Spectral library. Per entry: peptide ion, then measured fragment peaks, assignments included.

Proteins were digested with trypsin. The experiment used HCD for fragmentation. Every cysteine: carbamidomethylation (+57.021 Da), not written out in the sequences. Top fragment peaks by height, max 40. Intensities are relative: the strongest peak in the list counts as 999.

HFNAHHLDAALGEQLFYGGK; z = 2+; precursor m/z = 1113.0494
261.16	591 [y(3)]
381.17	258 [b(3)-H2O]
424.22	840 [y(4)]
470.21	359 [b(4)]
557.77	322 [b(10)^2]
571.29	749 [y(5)]
579.28	256 [a(5)]
607.28	444 [b(5)]
684.37	312 [y(6)]
707.34	340 [b(13)^2]
716.34	229 [a(6)]
718.84	538
720.35	171
744.34	472 [b(6)]
771.37	999 [b(14)^2]
819.43	204
827.91	406 [b(15)^2]
856.49	288
857.42	270 [b(7)]
901.95	242
963.43	168
972.45	254 [b(8)]
973.46	254 [b(8) iso1]
998.49	298 [y(9)]
1043.49	322 [b(9)]
1104.01	207
1104.55	260 [precursor-NH3^2]
1226.59	170
1227.59	262 [b(11)]
1253.66	184 [y(12)]
1368.68	307 [y(13)]
1413.67	252 [b(13)]
1481.78	178 [y(14)]
1482.69	448
1542.74	223
1618.81	317 [y(15)]
1654.84	172
1674.79	493
1755.89	214 [y(16)]
1801.85	172
Confidence in the match: confident, 99%

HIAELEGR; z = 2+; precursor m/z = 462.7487
70.07	145
72.08	126
75.06	48
84.05	124 [Imm-E-H2O]
84.08	163
86.10	308 [Imm-L/I]
88.04	64
101.07	83
102.06	75 [Imm-E]
106.05	76
110.07	999 [Imm-H]
112.09	50 [Imm-R-NH3]
120.08	101
129.10	129
130.09	89
136.08	148
138.07	114
140.07	66
147.11	129
158.09	62 [y(1)-NH3]
159.09	92
159.11	199
169.10	51
175.12	139 [y(1)]
178.13	114
185.09	65
186.09	80
200.14	123
223.16	685 [a(2)]
232.14	327 [y(2)]
251.15	278 [b(2)]
287.14	57
304.18	48 [b(3)-H2O]
345.22	93
474.27	75 [y(4)]
508.29	127
674.35	590 [y(6)]
693.37	85
696.33	69
787.43	214 [y(7)]
Confidence in the match: confident, 99%

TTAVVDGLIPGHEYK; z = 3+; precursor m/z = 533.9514
112.08	68
120.08	173
129.10	119 [y(1)-H2O]
130.09	316 [y(1)-NH3]
136.08	153 [Imm-Y]
143.12	176 [internal-AV-CO]
147.11	101 [y(1)]
157.10	104
171.11	136 [internal-AV]
173.09	83 [internal-TA]
173.13	62
175.11	219 [a(2)]
185.09	244 [b(2)-H2O]
203.10	118 [b(2)]
225.04	93
239.09	172
256.13	183 [b(3)-H2O]
263.14	93
267.11	88 [internal-HE]
272.12	89 [internal-VDG]
274.14	61 [b(3)]
286.14	127 [internal-DGL]
292.14	125 [internal-PGH]
299.06	69
310.18	76 [y(2)]
357.21	83
365.68	204 [y(6)^2]
385.21	99 [internal-AVVD]
421.18	230 [internal-PGHE]
461.22	76
556.25	56
576.28	92 [y(4)]
584.25	135 [internal-PGHEY]
602.26	59
633.30	118 [y(5)]
653.40	129
712.34	80 [y(6)-H2O]
730.35	999 [y(6)]
843.44	102 [y(7)]
1128.56	102 [y(10)]
Confidence in the match: confident, 99%

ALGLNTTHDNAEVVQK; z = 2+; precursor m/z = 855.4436
126.05	444
138.06	457
144.07	497
147.11	173 [y(1)]
157.13	223 [a(2)]
168.07	199
175.12	348
185.13	201 [b(2)]
186.08	397
204.09	276
242.15	286 [b(3)]
257.16	373 [y(2)-H2O]
258.15	592 [y(2)-NH3]
275.17	373 [y(2)]
327.24	188
374.24	357 [y(3)]
499.24	161
619.30	279 [b(12)^2]
765.37	259
825.40	199
902.46	209 [y(8)]
984.48	262
997.86	366
998.18	300
998.52	736
998.85	404
1003.86	231
1004.52	464
1039.52	281 [y(9)]
1066.52	203
1071.54	412
1071.88	732
1072.22	890
1072.55	999
1095.55	212
1237.58	272 [b(12)]
1238.59	382 [b(12) iso1]
1336.65	449 [b(13)]
1339.68	235
1435.70	250
Confidence in the match: confident, 99%